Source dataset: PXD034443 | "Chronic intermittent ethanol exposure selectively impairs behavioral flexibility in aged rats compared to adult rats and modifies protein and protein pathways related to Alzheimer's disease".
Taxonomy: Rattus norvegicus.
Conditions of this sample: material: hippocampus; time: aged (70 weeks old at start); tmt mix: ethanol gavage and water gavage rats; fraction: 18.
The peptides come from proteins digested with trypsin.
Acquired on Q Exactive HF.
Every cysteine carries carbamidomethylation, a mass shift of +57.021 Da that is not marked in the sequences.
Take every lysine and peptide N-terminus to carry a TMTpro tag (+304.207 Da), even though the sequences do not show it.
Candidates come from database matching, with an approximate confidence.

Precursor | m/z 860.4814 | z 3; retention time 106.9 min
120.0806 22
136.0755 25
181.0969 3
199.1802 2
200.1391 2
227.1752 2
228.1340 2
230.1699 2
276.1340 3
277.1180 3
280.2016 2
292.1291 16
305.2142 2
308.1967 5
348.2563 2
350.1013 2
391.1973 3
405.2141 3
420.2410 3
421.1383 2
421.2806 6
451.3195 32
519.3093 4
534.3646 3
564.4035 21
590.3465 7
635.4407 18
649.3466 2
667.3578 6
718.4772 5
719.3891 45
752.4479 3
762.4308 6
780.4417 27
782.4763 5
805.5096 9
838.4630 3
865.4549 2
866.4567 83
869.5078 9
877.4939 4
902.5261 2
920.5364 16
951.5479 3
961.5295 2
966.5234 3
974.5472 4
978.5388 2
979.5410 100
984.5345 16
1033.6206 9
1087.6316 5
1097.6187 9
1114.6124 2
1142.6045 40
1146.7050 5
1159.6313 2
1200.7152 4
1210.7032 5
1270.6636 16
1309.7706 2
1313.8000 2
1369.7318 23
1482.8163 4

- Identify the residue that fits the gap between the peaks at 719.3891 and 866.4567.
  The difference is 147.0676, which corresponds to phenylalanine (F), residue mass 147.0684.

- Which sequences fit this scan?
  {"DVAEFLYQVLIDSM[Oxidation]ALK": "99%"}

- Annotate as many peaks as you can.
  y1 at 451.3195; y2 at 564.4035; y3 at 635.4407; y4 at 782.4763; y5 at 869.5078; y6 at 984.5345; y7 at 1097.6187; y8 at 1210.7032; y9 at 1309.7706; b1 at 420.2410; b2 at 519.3093; b3 at 590.3465; b4 at 719.3891; b5 at 866.4567; b6 at 979.5410; b7 at 1142.6045; b8 at 1270.6636; b9 at 1369.7318; b10 at 1482.8163; y4-CH4SO at 718.4772; y5-CH4SO at 805.5096; y6-CH4SO at 920.5364; y6-H2O at 966.5234; y7-CH4SO at 1033.6206; y8-CH4SO at 1146.7050; b6-H2O at 961.5295; a5 at 838.4630; a6 at 951.5479; a7 at 1114.6124; int LI-CO at 199.1802; int QV-CO at 200.1391; int LI at 227.1752; int QV at 228.1340; int EF at 277.1180; int YQ at 292.1291; int DSM[Oxidation] at 350.1013; int YQV at 391.1973; int LYQ at 405.2141; int DSM[Oxidation]A at 421.1383; immonium F at 120.0806; immonium Y at 136.0755; intact tag at 305.2142

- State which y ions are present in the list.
  y1, y2, y3, y4, y5, y6, y7, y8 and y9.

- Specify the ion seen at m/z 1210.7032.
  m/z 1210.7032 = y8; the last 8 residues (LIDSMALK), charge 1+.